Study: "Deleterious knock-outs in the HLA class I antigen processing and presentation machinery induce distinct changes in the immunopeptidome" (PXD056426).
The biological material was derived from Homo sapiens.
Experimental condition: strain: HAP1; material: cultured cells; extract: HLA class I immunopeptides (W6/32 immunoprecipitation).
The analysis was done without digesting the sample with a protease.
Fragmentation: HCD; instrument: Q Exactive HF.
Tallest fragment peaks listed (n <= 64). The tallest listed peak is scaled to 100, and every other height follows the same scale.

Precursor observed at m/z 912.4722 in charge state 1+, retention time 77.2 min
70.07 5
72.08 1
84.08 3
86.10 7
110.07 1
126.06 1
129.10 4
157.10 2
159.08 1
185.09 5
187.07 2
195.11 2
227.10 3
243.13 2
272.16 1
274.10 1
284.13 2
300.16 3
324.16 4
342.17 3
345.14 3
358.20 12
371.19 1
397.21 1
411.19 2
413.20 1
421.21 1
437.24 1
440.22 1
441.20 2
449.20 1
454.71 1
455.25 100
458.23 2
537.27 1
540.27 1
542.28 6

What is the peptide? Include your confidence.
GEIASPPEL (firm, 99%)

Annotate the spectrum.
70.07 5 Imm-P
72.08 1 n/a
84.08 3 n/a
86.10 7 Imm-L/I
110.07 1 n/a
126.06 1 n/a
129.10 4 n/a
157.10 2 int SP-CO
159.08 1 a2
185.09 5 int SP
187.07 2 b2
195.11 2 int PP
227.10 3 int PE
243.13 2 y2-H2O
272.16 1 a3
274.10 1 n/a
284.13 2 n/a
300.16 3 b3
324.16 4 int PPE
342.17 3 n/a
345.14 3 n/a
358.20 12 y3
371.19 1 b4
397.21 1 n/a
411.19 2 int SPPE
413.20 1 n/a
421.21 1 n/a
437.24 1 y4-H2O
440.22 1 b5-H2O
441.20 2 n/a
449.20 1 n/a
454.71 1 n/a
455.25 100 y4
458.23 2 b5
537.27 1 b6-H2O
540.27 1 n/a
542.28 6 y5

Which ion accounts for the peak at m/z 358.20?
Peak at m/z 358.20, assigned y3: the last 3 residues (PEL), charge 1+.

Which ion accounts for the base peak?
You are looking at y4 at m/z 455.25, which corresponds to the last 4 residues (PPEL), charge 1+.